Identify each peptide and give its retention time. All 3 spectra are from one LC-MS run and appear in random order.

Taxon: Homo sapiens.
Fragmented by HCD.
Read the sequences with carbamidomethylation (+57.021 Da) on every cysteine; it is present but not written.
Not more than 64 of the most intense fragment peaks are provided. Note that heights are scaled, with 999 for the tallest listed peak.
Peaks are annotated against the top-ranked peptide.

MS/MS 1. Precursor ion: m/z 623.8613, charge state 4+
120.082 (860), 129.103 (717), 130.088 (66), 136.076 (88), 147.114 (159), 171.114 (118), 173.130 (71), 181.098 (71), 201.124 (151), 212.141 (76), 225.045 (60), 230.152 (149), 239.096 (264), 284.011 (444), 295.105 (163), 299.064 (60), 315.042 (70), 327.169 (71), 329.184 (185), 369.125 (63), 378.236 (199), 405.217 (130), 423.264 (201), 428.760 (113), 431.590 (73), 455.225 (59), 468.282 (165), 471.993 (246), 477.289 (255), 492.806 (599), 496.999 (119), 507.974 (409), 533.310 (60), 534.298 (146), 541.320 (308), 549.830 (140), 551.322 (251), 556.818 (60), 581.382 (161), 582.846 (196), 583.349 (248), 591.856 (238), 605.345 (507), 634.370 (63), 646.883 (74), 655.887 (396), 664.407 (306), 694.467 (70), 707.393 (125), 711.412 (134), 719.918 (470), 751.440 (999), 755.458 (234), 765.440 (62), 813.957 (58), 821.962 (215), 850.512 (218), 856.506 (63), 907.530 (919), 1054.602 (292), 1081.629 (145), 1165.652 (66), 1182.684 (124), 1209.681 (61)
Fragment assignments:
m/z 120.082: imm. F
m/z 129.103: y1-H2O
m/z 130.088: y1-NH3
m/z 136.076: imm. Y
m/z 147.114: y1
m/z 173.130: internal SL-CO
m/z 201.124: internal SL
m/z 212.141: b2-H2O
m/z 230.152: b2
m/z 327.169: internal PTQ
m/z 329.184: internal SLQ
m/z 405.217: internal LQY
m/z 423.264: y3
m/z 455.225: internal PTQQ
m/z 492.806: b9++
m/z 533.310: y4-H2O
m/z 534.298: y4-NH3
m/z 551.322: y4
m/z 582.846: b11-H2O++
m/z 583.349: b11-NH3++
m/z 591.856: b11++
m/z 646.883: b12-H2O++
m/z 655.887: b12++
m/z 664.407: y5
m/z 719.918: b13++
m/z 751.440: y6
m/z 821.962: b15++
m/z 850.512: y7
m/z 907.530: y8
m/z 1054.602: y9
First choice: KTPPPRPPLPTQQFGVSLQYLK
Assignment confidence: very strong
Recorded at 50.0 min

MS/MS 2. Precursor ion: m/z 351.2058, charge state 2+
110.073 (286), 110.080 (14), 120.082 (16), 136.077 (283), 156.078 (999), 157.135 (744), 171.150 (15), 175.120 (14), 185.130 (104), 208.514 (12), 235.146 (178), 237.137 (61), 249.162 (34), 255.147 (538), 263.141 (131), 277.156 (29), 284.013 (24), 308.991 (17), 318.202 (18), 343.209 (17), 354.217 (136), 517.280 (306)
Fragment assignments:
m/z 110.073: imm. H
m/z 136.077: imm. Y
m/z 156.078: y1
m/z 157.135: a2
m/z 185.130: b2
m/z 235.146: internal YV-CO
m/z 237.137: y2-H2O
m/z 249.162: internal LY-CO
m/z 255.147: y2
m/z 263.141: internal YV
m/z 277.156: internal LY
m/z 354.217: y3
m/z 517.280: y4
First choice: ALYVVH
Assignment confidence: strong
Recorded at 26.1 min

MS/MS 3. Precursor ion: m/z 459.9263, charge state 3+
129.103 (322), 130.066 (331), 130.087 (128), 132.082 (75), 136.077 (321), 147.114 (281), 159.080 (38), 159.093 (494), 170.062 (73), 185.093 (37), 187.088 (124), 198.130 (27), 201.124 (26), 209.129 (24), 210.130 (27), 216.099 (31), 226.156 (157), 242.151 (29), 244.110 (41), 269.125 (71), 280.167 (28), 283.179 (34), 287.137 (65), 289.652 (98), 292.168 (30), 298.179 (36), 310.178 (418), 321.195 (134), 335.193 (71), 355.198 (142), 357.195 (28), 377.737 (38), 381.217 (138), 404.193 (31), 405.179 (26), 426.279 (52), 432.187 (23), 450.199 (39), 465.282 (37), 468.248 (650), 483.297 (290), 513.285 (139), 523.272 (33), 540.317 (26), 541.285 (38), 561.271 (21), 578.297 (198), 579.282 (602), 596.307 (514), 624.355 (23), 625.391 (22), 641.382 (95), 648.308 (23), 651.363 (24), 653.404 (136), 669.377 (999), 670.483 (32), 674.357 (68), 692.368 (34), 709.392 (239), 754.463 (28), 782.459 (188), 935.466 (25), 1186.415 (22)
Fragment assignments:
m/z 129.103: y1-H2O
m/z 130.087: y1-NH3
m/z 136.077: imm. Y
m/z 147.114: y1
m/z 159.093: imm. W
m/z 185.093: internal PS
m/z 201.124: internal SL
m/z 209.129: b2-NH3
m/z 216.099: internal QS
m/z 226.156: b2
m/z 242.151: b5++
m/z 244.110: internal GW
m/z 269.125: internal QSA-H2O
m/z 280.167: internal PSL-H2O
m/z 287.137: internal QSA
m/z 289.652: y5-H2O++
m/z 292.168: y2-H2O
m/z 298.179: internal PSL
m/z 310.178: y2
m/z 335.193: b6++
m/z 355.198: y6++
m/z 357.195: internal LGW
m/z 381.217: y3
m/z 450.199: internal QSAY
m/z 465.282: b5-H2O
m/z 468.248: y4
m/z 483.297: b5
m/z 541.285: internal PSLGW
m/z 578.297: y5-H2O
m/z 579.282: y5-NH3
m/z 596.307: y5
m/z 641.382: a6
m/z 651.363: b6-H2O
m/z 669.377: b6
m/z 692.368: y6-NH3
m/z 709.392: y6
m/z 754.463: a7
m/z 782.459: b7
m/z 935.466: y8-NH3
First choice: KPSLGWLQSAYK
Assignment confidence: very strong
Recorded at 42.1 min